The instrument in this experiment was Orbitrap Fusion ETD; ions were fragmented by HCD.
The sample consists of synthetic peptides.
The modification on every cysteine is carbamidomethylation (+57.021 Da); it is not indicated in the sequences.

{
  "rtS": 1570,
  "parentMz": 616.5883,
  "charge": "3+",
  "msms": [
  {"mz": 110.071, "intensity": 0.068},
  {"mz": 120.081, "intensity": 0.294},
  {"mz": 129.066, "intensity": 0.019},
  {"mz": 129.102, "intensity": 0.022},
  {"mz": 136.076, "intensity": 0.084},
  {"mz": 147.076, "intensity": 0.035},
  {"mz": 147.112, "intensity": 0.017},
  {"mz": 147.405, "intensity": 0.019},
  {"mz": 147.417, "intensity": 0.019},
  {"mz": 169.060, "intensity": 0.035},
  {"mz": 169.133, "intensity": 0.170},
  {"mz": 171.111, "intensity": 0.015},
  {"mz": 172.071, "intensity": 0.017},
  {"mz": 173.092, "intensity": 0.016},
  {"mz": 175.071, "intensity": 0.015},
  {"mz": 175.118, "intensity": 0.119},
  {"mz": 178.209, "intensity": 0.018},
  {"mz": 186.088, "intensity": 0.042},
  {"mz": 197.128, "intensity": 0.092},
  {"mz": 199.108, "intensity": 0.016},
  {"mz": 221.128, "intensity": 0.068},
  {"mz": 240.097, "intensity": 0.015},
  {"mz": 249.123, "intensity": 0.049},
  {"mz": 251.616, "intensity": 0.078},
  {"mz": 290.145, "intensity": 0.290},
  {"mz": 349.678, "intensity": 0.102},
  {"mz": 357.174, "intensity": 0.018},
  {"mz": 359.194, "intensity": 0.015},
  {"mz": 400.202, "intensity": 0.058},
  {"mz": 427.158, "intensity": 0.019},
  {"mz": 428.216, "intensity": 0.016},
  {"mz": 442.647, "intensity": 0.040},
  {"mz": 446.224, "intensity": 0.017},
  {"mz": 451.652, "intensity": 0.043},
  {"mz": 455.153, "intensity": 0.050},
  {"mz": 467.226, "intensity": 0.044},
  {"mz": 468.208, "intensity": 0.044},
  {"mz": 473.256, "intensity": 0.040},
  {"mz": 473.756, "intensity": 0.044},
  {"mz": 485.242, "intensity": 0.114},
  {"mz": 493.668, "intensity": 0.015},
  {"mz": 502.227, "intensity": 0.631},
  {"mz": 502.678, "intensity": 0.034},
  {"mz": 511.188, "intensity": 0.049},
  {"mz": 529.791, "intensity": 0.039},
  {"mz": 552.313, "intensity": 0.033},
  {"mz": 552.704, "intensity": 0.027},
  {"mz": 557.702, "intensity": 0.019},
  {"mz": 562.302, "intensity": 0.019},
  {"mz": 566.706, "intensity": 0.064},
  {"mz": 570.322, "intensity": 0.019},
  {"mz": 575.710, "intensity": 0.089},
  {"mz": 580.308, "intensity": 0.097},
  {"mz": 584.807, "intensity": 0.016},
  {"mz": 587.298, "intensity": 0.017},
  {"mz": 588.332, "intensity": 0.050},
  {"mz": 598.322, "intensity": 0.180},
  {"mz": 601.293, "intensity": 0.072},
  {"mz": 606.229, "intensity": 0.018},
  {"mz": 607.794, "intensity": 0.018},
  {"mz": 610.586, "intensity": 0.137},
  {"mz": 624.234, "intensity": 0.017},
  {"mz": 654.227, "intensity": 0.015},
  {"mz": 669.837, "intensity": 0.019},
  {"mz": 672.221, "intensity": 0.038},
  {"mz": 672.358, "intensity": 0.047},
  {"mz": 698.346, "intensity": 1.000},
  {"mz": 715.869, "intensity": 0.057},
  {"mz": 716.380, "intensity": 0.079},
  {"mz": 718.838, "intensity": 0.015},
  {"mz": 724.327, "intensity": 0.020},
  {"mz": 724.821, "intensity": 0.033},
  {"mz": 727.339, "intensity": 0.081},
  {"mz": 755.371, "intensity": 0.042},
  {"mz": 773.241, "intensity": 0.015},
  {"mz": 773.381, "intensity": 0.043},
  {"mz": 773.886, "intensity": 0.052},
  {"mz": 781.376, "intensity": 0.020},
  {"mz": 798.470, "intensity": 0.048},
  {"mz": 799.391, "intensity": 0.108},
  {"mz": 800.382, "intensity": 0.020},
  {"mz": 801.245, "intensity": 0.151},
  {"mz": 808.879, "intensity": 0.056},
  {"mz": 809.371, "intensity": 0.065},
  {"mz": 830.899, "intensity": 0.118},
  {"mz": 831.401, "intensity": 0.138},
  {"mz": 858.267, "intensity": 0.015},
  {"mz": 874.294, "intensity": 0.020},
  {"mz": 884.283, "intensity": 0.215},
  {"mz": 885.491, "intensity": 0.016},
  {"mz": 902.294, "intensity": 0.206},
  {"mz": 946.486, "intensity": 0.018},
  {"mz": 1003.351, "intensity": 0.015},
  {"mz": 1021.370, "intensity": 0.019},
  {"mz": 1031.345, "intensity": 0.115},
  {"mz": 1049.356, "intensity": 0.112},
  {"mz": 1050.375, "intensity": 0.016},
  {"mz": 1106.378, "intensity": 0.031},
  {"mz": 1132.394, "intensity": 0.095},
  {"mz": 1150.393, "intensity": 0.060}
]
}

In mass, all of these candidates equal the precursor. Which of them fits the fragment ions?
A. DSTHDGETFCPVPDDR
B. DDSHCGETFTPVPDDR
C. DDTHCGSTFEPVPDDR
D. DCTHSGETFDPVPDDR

Candidate B: DDSHCGETFTPVPDDR. Counting the matched b and y ions gives 10 for A, 17 for B, 15 for C and 10 for D.

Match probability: 0.99
Labelled peaks:
110.07  imm(H)
120.08  imm(F)
169.13  internal PV-CO
171.11  internal TP-CO
175.12  y1
197.13  internal PV
199.11  internal TP
221.13  internal TF-CO
249.12  internal TF
251.62  y4 2+
290.15  y2
349.68  y6 2+
400.20  y7 2+
427.16  a4
442.65  b8-H2O 2+
451.65  b8 2+
455.15  b4
502.23  y4
566.71  b10-H2O 2+
575.71  b10 2+
601.29  y5
610.59  parent-H2O 3+
624.23  b11 2+
698.35  y6
773.24  a7
781.38  y7-H2O
799.39  y7
800.38  y7 iso1
801.25  b7
874.29  a8
884.28  b8-H2O
902.29  b8
1021.37  a9
1031.35  b9-H2O
1049.36  b9
1050.38  b9 iso1
1132.39  b10-H2O
1150.39  b10